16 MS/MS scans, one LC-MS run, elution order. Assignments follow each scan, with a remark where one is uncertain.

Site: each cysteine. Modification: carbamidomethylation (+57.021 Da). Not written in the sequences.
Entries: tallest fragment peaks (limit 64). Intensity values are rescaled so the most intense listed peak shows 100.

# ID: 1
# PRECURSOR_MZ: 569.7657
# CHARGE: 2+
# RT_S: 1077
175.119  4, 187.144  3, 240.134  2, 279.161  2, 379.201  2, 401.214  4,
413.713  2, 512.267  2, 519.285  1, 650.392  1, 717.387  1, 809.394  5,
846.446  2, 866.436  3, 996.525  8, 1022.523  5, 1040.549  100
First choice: TLS(ph)AERPER
Reliability: 85%
Could also be: T(ph)LSAERPER (5%)
Monoisotopic mass: 1137.5180 Da; Error: -1.0 ppm; Intensity explained: 13%; Bonds covered: 4 of 8; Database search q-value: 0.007
Matched peaks (top candidate):
* 175.119 = y1+
* 401.214 = y3+
* 187.144 = a2+
* 866.436 = b8-H3PO4+
* 413.713 = y7-H3PO4++
* 379.201 = y6++
* 279.161 = y4++

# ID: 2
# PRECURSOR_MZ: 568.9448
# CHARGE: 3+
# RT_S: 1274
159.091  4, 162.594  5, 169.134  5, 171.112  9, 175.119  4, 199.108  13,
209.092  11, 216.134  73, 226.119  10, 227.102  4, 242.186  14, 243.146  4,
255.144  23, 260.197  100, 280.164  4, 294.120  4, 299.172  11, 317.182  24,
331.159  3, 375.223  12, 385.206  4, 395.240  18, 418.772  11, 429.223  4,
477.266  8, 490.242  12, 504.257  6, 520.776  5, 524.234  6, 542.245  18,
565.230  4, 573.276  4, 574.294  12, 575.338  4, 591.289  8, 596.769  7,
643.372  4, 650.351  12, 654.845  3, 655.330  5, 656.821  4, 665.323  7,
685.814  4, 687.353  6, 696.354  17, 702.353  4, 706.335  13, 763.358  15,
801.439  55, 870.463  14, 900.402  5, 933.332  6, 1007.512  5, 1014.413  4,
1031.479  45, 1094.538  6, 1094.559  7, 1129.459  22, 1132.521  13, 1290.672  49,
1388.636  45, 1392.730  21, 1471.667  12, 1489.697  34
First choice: SKTPVSHS(ph)PETVDIK
Reliability: 98%
Monoisotopic mass: 1703.8131 Da; Error: -0.3 ppm; Intensity explained: 61%; Bonds covered: 7 of 14
Matched peaks:
* 260.197 = y2+
* 216.134 = b2+
* 801.439 = y7+
* 1290.672 = y12-H3PO4+
* 1388.636 = y12+
* 1489.697 = y13+
* 317.182 = b3+
* 542.245 = PETVD internal
* 696.354 = y13-H3PO4++
* 242.186 = y2-H2O+
* 870.463 = y8-H3PO4+
* 199.108 = b2-NH3+
* 375.223 = y3+
* 1471.667 = y13-H2O+
* 209.092 = PE-H2O internal
* 299.172 = b3-H2O+
* 596.769 = y10++
* 687.353 = y6-NH3+
* 1094.538 = y10-H3PO4+
* 504.257 = y9-H3PO4++
* 1007.512 = y9-H3PO4+
* 655.330 = PETVDI internal
* 575.338 = y5+
* 685.814 = y12-H2O++
* 385.206 = TPVS internal
* 227.102 = PE internal

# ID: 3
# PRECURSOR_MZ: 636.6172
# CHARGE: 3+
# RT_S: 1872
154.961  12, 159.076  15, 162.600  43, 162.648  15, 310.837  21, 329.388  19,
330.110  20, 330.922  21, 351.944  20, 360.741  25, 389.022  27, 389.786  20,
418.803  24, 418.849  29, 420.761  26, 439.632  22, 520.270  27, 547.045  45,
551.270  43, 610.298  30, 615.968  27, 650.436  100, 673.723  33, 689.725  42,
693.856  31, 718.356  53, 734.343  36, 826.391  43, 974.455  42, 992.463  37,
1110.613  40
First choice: SAS(ph)FSEVKTGAENSSAQK
Reliability: 55%
Matched peaks:
* 718.356 = y14++
* 826.391 = y16-H3PO4++
* 974.455 = y10-H2O+
* 992.463 = y10+
* 520.270 = y5+
* 159.076 = b2+

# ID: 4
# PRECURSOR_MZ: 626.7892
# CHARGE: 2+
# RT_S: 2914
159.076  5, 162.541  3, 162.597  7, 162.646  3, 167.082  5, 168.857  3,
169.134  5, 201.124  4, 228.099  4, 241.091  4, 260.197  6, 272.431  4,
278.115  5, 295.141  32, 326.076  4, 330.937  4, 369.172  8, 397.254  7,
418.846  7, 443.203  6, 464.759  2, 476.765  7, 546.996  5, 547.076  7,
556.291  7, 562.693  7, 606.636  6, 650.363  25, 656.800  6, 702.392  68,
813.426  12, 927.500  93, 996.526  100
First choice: SAS(ph)PQSAFHLK
Reliability: 95%
Monoisotopic mass: 1251.5649 Da; Error: -0.8 ppm; Intensity explained: 65%; Bonds covered: 5 of 10; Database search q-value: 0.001
Matched peaks:
* 996.526 = y9-H3PO4+
* 927.500 = y8+
* 702.392 = y6+
* 813.426 = y7-NH3+
* 397.254 = y3+
* 443.203 = SAFH internal
* 260.197 = y2+
* 159.076 = b2+
* 228.099 = b3-H3PO4+
* 326.076 = b3+

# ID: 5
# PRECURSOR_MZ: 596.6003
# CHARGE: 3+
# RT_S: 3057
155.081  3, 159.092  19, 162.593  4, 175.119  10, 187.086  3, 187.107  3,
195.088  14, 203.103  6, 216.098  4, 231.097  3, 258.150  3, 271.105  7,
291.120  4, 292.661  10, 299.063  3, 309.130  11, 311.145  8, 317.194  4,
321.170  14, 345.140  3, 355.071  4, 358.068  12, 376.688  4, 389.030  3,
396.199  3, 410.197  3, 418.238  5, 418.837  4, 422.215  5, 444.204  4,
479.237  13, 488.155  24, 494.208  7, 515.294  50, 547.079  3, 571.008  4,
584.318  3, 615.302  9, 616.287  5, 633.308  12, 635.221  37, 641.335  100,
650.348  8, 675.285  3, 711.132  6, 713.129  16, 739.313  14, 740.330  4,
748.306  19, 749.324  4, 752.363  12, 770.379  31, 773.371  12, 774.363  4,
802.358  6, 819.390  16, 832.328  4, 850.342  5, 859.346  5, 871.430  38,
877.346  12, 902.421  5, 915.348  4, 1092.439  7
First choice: GHNLGPGWTEGS(ph)PTAAR
Reliability: 99%
Monoisotopic mass: 1786.7788 Da; Error: +0.1 ppm; Intensity explained: 63%; Bonds covered: 11 of 16; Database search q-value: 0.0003
Matched peaks:
* 641.335 = y7-H3PO4+
* 515.294 = y5+
* 871.430 = y9-H3PO4+
* 770.379 = y8-H3PO4+
* 159.092 = W immonium
* 819.390 = b8+
* 195.088 = b2+
* 321.170 = y7-H3PO4++
* 739.313 = y7+
* 479.237 = b5+
* 633.308 = b7+
* 309.130 = b3+
* 175.119 = y1+
* 292.661 = y6-H3PO4++
* 615.302 = b7-H2O+
* 203.103 = TE-CO internal
* 802.358 = b8-NH3+
* 850.342 = y8-H2O+
* 422.215 = b4+
* 616.287 = b7-NH3+
* 418.238 = y4+
* 902.421 = b9-H2O+
* 317.194 = y3+
* 291.120 = b3-H2O+
* 740.330 = y14++
* 675.285 = y13-NH3++
* 258.150 = y5++
* 584.318 = y6-H3PO4+
* 231.097 = TE internal
* 410.197 = b8++
* 155.081 = GP internal

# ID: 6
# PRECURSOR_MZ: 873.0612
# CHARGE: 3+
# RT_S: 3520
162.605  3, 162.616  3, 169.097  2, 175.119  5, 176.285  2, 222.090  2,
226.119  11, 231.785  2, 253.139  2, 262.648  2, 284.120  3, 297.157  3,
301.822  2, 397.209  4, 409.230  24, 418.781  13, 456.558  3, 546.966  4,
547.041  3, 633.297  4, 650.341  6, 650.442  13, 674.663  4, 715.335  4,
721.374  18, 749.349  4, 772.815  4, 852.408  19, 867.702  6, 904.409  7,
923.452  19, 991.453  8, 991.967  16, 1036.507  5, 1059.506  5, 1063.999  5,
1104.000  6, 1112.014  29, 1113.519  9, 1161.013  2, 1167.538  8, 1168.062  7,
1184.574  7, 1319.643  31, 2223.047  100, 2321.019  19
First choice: APQPGSPNYCKPDALAMATAS(ph)PHR
Reliability: 80%
Could also be: APQPGSPNYCKPDALAMAT(ph)ASPHR (10%)
Matched peaks (top candidate):
* 2223.047 = y21-H3PO4+
* 1319.643 = y13-H3PO4+
* 409.230 = y3+
* 852.408 = y8-H3PO4+
* 923.452 = y9-H3PO4+
* 2321.019 = y21+
* 721.374 = y7-H3PO4+
* 226.119 = PQ internal
* 650.341 = y6-H3PO4+
* 175.119 = y1+
* 397.209 = PDAL internal
* 297.157 = b3+
* 1161.013 = y21++
* 169.097 = b2+

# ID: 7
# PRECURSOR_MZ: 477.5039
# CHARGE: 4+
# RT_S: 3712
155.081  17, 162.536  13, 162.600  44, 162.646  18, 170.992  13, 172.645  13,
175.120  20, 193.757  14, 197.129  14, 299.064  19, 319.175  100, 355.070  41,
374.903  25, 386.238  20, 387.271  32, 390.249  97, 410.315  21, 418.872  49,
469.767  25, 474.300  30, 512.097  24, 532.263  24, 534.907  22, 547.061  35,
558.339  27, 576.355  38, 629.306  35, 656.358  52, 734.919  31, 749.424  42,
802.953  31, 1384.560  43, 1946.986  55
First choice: unassigned

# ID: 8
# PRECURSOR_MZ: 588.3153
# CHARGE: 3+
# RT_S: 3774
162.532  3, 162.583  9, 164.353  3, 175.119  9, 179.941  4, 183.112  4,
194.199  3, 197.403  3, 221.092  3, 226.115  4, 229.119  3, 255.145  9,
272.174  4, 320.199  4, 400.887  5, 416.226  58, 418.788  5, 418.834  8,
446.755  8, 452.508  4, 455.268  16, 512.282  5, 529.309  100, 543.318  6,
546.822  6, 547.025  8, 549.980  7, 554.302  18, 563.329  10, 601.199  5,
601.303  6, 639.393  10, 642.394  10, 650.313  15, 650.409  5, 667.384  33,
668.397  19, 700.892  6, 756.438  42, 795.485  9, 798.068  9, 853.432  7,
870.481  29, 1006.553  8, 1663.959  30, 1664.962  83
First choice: TRLNS(ph)LKNNLLGSPR
Reliability: 60%
Could also be: T(ph)RLNSLKNNLLGSPR (40%)
Matched peaks (top candidate):
* 529.309 = y5+
* 416.226 = y4+
* 756.438 = y7+
* 667.384 = b6-H3PO4+
* 870.481 = y8+
* 554.302 = b5-H3PO4+
* 455.268 = b8-H3PO4++
* 642.394 = y6+
* 255.145 = y2-NH3+
* 175.119 = y1+
* 795.485 = b7-H3PO4+
* 512.282 = y5-NH3+
* 272.174 = y2+

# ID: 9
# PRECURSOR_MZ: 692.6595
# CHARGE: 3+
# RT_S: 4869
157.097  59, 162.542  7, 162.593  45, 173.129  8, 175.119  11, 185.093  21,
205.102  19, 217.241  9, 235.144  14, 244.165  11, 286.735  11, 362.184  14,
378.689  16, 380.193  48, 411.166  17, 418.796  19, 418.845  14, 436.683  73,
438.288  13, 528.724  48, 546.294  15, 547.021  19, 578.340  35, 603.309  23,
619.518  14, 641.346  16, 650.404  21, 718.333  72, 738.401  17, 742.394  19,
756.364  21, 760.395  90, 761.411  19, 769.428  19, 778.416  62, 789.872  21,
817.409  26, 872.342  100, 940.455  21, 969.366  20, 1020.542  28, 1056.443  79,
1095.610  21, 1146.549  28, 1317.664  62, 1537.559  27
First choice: EIHPSITLEPSPNY(ph)SSPK
Reliability: 60%
Could also be: EIHPSITLEPSPNYSS(ph)PK (25%)
Matched peaks (top candidate):
* 760.395 = b7-H2O+
* 1056.443 = y9+
* 436.683 = y7++
* 778.416 = b7+
* 157.097 = y3-H2O++
* 528.724 = y9++
* 380.193 = b3+
* 1020.542 = b9+
* 185.093 = PS internal
* 362.184 = b3-H2O+
* 244.165 = y2+

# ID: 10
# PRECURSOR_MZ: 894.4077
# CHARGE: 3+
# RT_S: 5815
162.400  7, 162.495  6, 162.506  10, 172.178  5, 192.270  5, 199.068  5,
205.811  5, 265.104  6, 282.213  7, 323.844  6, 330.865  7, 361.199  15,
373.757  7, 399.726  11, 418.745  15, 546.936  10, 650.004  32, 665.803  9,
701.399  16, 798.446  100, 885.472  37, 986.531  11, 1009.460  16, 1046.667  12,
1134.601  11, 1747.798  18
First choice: AIS(ph)EDSHSSLIIDCSTSPPTLTNR
Reliability: 15%
Could also be: AISEDS(ph)HSSLIIDCSTSPPTLTNR (15%); AISEDSHS(ph)SLIIDCSTSPPTLTNR (10%); AISEDSHSS(ph)LIIDCSTSPPTLTNR (10%)
Matched peaks (top candidate):
* 798.446 = y7+
* 885.472 = y8+
* 1009.460 = b10-H3PO4+
* 701.399 = y6+
* 986.531 = y9+
* 399.726 = y7++
* 665.803 = y12-H2O++

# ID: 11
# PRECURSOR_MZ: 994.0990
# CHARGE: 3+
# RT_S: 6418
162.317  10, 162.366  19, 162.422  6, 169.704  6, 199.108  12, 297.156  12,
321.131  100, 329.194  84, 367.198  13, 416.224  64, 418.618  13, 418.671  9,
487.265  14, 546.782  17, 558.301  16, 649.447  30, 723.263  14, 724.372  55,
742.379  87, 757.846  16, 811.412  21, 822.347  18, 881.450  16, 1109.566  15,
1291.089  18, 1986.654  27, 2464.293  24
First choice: GAVPTSVSFGSTGDSPESFSSSSPS(ph)AASPGR
Reliability: 35%
Could also be: GAVPTSVSFGSTGDSPESFSSSS(ph)PSAASPGR (20%)
Matched peaks (top candidate):
* 329.194 = y3+
* 416.224 = y4+
* 724.372 = y8-H3PO4+
* 811.412 = y9-H3PO4+
* 822.347 = y8+
* 558.301 = y6+
* 487.265 = y5+

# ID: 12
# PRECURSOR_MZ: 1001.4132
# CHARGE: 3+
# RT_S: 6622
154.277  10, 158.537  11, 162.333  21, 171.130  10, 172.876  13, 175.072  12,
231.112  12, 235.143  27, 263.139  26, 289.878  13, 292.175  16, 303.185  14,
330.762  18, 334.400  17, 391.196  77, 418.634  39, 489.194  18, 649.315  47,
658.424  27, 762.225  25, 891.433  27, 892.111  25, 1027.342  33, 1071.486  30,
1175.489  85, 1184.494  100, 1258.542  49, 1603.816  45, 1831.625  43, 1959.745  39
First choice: unknown

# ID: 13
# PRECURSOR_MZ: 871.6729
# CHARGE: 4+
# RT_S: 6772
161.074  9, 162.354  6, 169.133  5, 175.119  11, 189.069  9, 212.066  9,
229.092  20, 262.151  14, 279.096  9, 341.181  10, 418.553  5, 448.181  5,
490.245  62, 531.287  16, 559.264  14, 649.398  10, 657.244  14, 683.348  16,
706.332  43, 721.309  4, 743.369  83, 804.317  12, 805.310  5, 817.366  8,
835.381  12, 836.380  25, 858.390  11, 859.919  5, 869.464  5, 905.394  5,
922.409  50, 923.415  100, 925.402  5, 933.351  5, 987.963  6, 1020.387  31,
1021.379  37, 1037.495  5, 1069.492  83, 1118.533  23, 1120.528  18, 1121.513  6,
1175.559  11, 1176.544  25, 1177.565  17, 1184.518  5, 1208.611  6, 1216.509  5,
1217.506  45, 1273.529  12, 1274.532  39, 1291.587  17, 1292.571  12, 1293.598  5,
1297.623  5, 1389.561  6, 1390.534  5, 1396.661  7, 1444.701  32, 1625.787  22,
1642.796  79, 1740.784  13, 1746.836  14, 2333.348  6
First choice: NNITGPIAGHVGDGNFHCLIVLDPNDPDEVQR
Reliability: 90%
Monoisotopic mass: 3482.6637 Da; Error: -0.4 ppm; Intensity explained: 25%; Bonds covered: 9 of 31; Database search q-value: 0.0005
Matched peaks:
* 1069.492 = y9+
* 743.369 = y6+
* 922.409 = b18-H2O++
* 229.092 = b2+
* 531.287 = y4+
* 175.119 = y1+
* 858.390 = y7+
* 212.066 = b2-NH3+
* 1396.661 = y12+
* 987.963 = b19++
* 1184.518 = y10+

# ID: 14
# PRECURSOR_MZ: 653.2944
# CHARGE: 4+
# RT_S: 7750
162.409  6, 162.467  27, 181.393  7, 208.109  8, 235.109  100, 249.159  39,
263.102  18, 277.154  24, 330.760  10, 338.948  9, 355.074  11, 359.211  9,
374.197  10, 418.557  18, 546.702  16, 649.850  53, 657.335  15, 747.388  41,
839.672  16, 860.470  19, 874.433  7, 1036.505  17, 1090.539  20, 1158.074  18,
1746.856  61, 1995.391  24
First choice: DFYLASS(ph)PPDSFLDDLPAHHSAK
Reliability: 35%
Could also be: DFYLAS(ph)SPPDSFLDDLPAHHSAK (10%); DFYLASSPPDS(ph)FLDDLPAHHSAK (10%); DFY(ph)LASSPPDSFLDDLPAHHSAK (5%)
Matched peaks (top candidate):
* 235.109 = a2+
* 1746.856 = y16+
* 747.388 = y7+
* 249.159 = YL-CO internal
* 277.154 = YL internal
* 1090.539 = y10+
* 860.470 = y8+
* 263.102 = b2+
* 374.197 = y7++

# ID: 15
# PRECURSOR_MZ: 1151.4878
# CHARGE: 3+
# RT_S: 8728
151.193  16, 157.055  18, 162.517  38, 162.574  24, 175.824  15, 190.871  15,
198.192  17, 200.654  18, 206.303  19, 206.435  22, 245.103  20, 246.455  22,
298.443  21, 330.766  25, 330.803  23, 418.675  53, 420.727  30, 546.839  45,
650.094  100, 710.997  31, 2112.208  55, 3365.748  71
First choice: no peptide assigned

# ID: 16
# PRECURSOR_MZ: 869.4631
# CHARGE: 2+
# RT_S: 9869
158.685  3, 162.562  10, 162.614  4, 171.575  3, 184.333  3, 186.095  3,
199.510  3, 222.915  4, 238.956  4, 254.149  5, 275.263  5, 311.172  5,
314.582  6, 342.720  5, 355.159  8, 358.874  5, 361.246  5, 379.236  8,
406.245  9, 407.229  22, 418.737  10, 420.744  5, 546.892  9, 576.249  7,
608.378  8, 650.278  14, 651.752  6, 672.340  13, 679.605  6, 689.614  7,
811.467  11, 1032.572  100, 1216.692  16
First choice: QLS(ph)IALPQEFAVLTK
Reliability: 90%
Monoisotopic mass: 1736.9114 Da; Error: +0.1 ppm; Intensity explained: 49%; Bonds covered: 3 of 14; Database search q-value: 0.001
Matched peaks:
* 1032.572 = y9+
* 1216.692 = y11+
* 672.340 = PQEFAV internal
* 608.378 = b6-H3PO4+
* 355.159 = PQE internal
* 576.249 = b5-NH3+
* 361.246 = y3+
* 311.172 = b3-H3PO4+

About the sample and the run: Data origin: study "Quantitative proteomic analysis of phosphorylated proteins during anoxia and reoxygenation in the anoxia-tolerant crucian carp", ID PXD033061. Material from Carassius carassius was analysed. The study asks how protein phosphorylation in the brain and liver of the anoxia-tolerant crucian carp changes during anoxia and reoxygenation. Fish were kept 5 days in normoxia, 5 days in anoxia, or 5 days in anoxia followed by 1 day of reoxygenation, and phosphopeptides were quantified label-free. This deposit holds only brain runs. Sample details: material: brain; extract: phosphopeptides (TiO2 enrichment). Protein digestion was performed with trypsin. Instrument for these spectra: Q Exactive.